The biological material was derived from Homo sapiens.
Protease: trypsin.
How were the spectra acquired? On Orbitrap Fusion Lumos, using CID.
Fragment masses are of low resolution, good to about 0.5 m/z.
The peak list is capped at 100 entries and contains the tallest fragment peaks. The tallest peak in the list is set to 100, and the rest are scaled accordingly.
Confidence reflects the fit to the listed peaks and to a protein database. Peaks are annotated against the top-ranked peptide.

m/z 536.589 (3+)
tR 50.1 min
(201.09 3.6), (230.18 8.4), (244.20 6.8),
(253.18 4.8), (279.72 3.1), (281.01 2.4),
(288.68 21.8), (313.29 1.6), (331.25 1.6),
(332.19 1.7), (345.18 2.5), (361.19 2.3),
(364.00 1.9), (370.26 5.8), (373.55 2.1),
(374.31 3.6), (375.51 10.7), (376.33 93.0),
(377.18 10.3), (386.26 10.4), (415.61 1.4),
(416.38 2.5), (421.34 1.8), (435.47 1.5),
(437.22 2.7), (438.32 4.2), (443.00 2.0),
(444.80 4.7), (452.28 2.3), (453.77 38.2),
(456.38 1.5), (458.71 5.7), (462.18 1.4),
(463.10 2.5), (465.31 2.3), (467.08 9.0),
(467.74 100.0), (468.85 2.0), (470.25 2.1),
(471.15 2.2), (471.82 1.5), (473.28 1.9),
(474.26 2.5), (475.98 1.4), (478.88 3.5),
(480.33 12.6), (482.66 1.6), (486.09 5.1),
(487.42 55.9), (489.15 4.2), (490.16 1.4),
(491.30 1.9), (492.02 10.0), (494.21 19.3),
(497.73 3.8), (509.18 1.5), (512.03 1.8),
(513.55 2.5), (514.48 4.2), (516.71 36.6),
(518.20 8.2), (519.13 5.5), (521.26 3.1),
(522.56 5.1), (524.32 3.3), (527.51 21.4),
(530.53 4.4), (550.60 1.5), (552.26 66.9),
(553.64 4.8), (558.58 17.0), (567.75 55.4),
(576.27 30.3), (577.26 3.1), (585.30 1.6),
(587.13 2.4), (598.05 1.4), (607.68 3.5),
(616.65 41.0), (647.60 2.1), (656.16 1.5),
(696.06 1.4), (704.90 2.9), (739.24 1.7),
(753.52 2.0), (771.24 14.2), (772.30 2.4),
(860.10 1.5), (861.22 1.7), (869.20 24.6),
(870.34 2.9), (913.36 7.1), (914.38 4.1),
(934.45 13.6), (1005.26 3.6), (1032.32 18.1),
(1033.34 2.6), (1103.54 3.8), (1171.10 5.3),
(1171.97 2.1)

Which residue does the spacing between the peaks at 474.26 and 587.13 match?
The residue matching the gap of 112.87 is leucine or isoleucine (L/I), residue mass 113.08.

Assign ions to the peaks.
376.33,y1 +K(tmt)
576.27,y3 +AE
288.68,y3(2+)
370.26,y4(2+) +Y
345.18,b1 +(tmt)-D
474.26,b2 +E
587.13,b3 +L
869.20,b5 +S(ph)D
1032.32,b6 +Y
516.71,b6(2+)
1103.54,b7 +A
552.26,b7(2+)
616.65,b8(2+) +E
771.24,b5-98
386.26,b5-98(2+)
934.45,b6-98
467.74,b6-98(2+)
567.75,y7(2+) or b8-98(2+)
377.18,y1 isotope
577.26,y3 isotope
772.30,b5-98 isotope
870.34,b5 isotope
1033.34,b6 isotope

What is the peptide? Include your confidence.
(tmt)-DELS(ph)DYAEK(tmt) [secure, 99%]